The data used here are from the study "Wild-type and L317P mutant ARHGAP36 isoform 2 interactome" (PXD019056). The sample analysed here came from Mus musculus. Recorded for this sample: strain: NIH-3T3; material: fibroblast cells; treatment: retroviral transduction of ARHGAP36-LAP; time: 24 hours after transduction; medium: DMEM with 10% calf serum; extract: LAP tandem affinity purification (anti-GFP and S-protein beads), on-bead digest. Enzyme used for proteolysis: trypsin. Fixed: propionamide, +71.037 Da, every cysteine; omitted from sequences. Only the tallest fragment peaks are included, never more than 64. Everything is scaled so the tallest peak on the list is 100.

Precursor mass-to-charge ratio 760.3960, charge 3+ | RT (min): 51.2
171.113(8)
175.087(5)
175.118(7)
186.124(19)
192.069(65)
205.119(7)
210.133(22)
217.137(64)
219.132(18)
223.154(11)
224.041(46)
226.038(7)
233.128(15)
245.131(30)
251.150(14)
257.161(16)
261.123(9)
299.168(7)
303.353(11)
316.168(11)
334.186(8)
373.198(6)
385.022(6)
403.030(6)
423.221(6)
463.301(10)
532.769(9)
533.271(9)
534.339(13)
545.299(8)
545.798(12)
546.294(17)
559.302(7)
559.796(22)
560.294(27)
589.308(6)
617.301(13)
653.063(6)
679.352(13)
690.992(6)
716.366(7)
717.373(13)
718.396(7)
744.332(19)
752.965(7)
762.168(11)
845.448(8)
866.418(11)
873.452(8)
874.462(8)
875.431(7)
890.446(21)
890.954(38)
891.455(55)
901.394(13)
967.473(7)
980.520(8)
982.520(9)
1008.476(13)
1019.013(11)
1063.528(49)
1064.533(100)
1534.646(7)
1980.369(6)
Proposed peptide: MLAGKPPVEGHVPTWGFNSVR
Conf.: 90%
Calculated mass: 2278.1681 Da
Matched intensity: 25%
Bond coverage: 8 of 20
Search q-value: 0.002
Neutral mass: 2278.166 Da
Peak assignments: 175.12 [y1], 217.14 [a2], 245.13 [b2], 251.15 [b5++], 257.16 [y2-NH3], 316.17 [b3], 334.19 [int HVP], 423.22 [int PPVE], 559.30 [b11++], 617.30 [int PPVEGH], 679.35 [y6], 980.52 [b10], 982.52 [y18++], 1063.53 [y9]